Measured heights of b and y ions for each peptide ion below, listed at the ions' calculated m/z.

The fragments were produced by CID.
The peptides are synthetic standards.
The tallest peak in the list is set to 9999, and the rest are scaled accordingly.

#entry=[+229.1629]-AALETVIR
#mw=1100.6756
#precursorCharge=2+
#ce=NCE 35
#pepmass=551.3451
m/z	Height	ion
488.32	9999	y4
614.37	9799	b4
814.49	8598	b6
715.42	6201	b5
927.57	4499	b7
801.48	4399	y7
485.33	3401	b3
175.12	3000	y1
372.24	2700	b2
301.21	2500	b1
730.45	2099	y6
617.36	1300	y5
288.20	500	y2
387.27	400	y3

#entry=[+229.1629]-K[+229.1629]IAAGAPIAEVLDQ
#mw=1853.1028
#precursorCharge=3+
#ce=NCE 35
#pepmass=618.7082
m/z	Height	ion
797.01	9999	b12++
854.52	9999	b13++
740.47	7099	b11++
590.89	5097	b8++
690.93	5097	b10++
603.30	2099	y5
262.10	900	y2
375.19	700	y3
587.43	600	b1
626.41	600	b9++
474.26	500	y4
485.83	500	b6++
674.34	300	y6
771.55	300	b3
534.35	200	b7++
700.51	200	b2
842.59	200	b4
294.22	100	b1++
386.28	100	b3++
450.31	100	b5++

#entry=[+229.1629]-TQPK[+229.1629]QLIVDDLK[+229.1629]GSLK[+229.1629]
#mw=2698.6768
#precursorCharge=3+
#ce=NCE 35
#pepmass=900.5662
m/z	Height	ion
552.38	9999	y6++
609.89	8944	y7++
1121.21	7763	y14++
376.28	4604	y1
741.46	4343	b9++
633.41	4079	y4
1596.94	4079	b10
1481.91	3947	b9
634.41	3552	b7++
798.97	3288	b10++
1034.14	3288	b12++
1218.78	3288	y7
1103.76	2895	y6
577.87	2236	b6++
459.28	2106	b2
855.51	2106	b11++
1062.65	2106	b13++
1162.71	2106	b15++
990.67	1974	y5
521.33	1710	b5++
489.36	1578	y2
773.48	1578	y10++
1041.65	1448	b5
1154.73	1448	b6
667.41	1316	y8++
1333.81	1316	y8
683.94	1184	b8++
716.94	1184	y9++
1267.81	1184	b7
1432.88	1184	y9
495.84	1053	y5++
576.39	921	y3
1072.68	921	y13++
1106.17	921	b14++
1366.88	921	b8
830.03	789	y11++
913.59	789	b4
1185.24	789	y15++
457.30	658	b4++
331.22	526	b1
556.33	395	b3
1545.96	395	y10
1710.02	263	b11
1659.05	132	y11

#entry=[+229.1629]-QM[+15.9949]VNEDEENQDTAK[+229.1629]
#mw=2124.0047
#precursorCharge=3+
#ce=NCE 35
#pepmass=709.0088
m/z	Height	ion
376.28	9999	y1
447.31	5908	y2
663.39	5908	y4
548.36	5000	y3
1220.53	2273	b8
453.25	1818	y6++
1091.49	1818	b7
604.33	1364	b3
847.42	1364	b5
358.23	909	b1
639.80	909	y9++
718.38	909	b4
791.45	909	y5
962.45	909	b6
1034.53	909	y7
396.23	454	y5++
582.29	454	y8++
905.49	454	y6
1334.57	454	b9

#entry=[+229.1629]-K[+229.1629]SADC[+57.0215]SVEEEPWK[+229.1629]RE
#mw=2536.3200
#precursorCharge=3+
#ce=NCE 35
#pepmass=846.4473
m/z	Height	ion
472.78	9999	y5++
860.52	8700	b4
601.82	5600	y7++
797.40	5200	b10++
537.30	5097	y6++
430.77	5000	b4++
944.55	4799	y5
668.35	4399	b8++
732.87	3601	b9++
1464.74	2700	b9
1593.78	2600	b10
554.30	2300	b6++
587.43	2300	b1
1335.70	2199	b8
975.96	1999	y14++
759.39	1899	y10++
1073.59	1700	y6
1117.59	1600	b13++
603.83	1400	b7++
715.88	1400	y9++
1202.64	1400	y7
745.50	1300	b3
1206.66	1100	b7
666.34	1000	y8++
1331.68	1000	y8
1677.81	1000	y11
932.44	900	y13++
839.41	800	y11++
896.92	800	y12++
674.46	700	b2
1107.59	700	b6
510.78	400	b5++
661.42	400	y3
1195.64	400	b14++
1517.78	400	y10
373.25	300	b3++
1430.75	300	y9
304.16	200	y2
331.21	200	y3++
424.25	200	y4++
1020.55	200	b5
294.22	100	b1++
1876.92	100	b12
1950.91	100	y14

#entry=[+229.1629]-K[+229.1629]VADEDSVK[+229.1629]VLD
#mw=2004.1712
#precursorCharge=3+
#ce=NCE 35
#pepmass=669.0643
m/z	Height	ion
587.43	9999	b1
624.83	7997	y9++
436.78	6298	b4++
558.82	3999	b6++
889.56	1899	y6
501.31	1000	b5++
602.33	1000	b7++
1133.63	1000	y8
703.46	800	y4
802.52	700	y5
379.27	500	b3++
294.22	400	b1++
651.87	400	b8++
830.50	400	b9++
1004.58	400	y7
343.75	300	b2++
872.56	300	b4
880.03	300	b10++
1116.63	300	b6
757.53	200	b3
1248.65	200	y9
1319.69	200	y10
401.77	100	y5++
1001.60	100	b5
1302.73	100	b8

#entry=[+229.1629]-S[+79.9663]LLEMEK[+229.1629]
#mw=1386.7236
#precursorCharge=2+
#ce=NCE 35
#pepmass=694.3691
m/z	Height	ion
636.36	9999	y3
376.28	3572	y1
991.57	2857	y6
623.34	2619	b3
765.40	2619	y4
878.49	2144	y5
505.32	1905	y2
752.38	1905	b4
397.17	1429	b1
1012.46	1429	b6
883.42	953	b5
510.25	476	b2

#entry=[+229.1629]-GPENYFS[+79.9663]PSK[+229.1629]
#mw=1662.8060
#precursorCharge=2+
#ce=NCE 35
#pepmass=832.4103
m/z	Height	ion
560.36	9999	y3
376.28	2199	y1
790.39	1400	b5
513.29	900	b3
937.46	900	b6
627.33	600	b4
463.31	300	y2
640.79	300	y8++
689.32	300	y9++
727.36	300	y4
1037.49	300	y6
1151.53	300	y7
287.19	200	b1
874.43	200	y5
1104.46	200	b7
1280.58	200	y8
1288.54	200	b9
1377.63	200	y9
576.27	100	y7++

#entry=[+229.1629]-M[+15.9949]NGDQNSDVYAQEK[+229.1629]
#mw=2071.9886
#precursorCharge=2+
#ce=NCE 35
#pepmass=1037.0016
m/z	Height	ion
966.55	9999	y6
1410.71	6601	y10
1107.46	5800	b8
867.48	4799	y5
663.30	3501	b4
704.41	3401	y4
376.28	3200	y1
1697.73	2300	b13
633.38	1800	y3
1206.53	1500	b9
505.32	1400	y2
1081.57	1400	y7
1168.60	1300	y8
1282.65	1300	y9
1369.59	1200	b10
377.21	1100	b1
1440.63	1100	b11
1696.80	1100	y13
705.86	900	y10++
1568.68	900	b12
791.36	800	b5
905.40	700	b6
992.43	600	b7
848.90	500	y13++
1525.73	400	y11
1582.75	300	y12
491.25	200	b2
584.81	100	y8++

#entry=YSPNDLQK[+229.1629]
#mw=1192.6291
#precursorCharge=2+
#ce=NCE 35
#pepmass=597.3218
m/z	Height	ion
472.27	9999	y6++
504.33	1000	y2
376.28	900	y1
577.23	500	b5
617.42	500	y3
515.79	400	y7++
690.31	400	b6
818.37	300	b7
732.45	200	y4
943.54	200	y6